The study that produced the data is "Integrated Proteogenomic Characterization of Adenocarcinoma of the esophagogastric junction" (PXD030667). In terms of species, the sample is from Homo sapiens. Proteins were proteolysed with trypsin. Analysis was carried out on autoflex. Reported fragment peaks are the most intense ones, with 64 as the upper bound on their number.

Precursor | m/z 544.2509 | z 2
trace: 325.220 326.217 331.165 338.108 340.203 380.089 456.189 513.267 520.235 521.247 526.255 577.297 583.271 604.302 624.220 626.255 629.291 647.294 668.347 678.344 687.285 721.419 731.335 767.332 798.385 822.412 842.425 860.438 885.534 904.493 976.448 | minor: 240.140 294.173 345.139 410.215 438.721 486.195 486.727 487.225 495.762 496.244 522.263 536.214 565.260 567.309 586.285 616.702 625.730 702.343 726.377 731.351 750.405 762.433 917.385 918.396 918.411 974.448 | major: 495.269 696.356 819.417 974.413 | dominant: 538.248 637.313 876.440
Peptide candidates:
- LGS[+79.9663]LVDEFK - almost certain, 99%
Modified residues: phosphorylation on S3; Formula: C46H75N10O18P; Monoisotopic mass: 1086.4998 Da; Explained intensity: 66%; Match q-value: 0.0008; Organism: Homo sapiens; Measured neutral mass: 1086.487 Da; Residues the ladder does not order: D6-E7, F8-K9
Fragment ions: y2 +FK = 294.173 | y4 +DE = 538.248 | y5 +V = 637.313 | y6 +L = 750.405 | y7 +S[+79.9663] = 917.385 | y8 +G = 974.413 | b3 +LGS[+79.9663] = 338.108 | y4-H2O = 520.235 | y7-H3PO4 = 819.417 | y7-H3PO4^2 = 410.215 | y8-H3PO4 = 876.440 | y8-H3PO4^2 = 438.721 | b6-H3PO4 = 567.309 | b7-H3PO4 = 696.356 | parent-H3PO4^2 = 495.269 | y7 13C = 918.396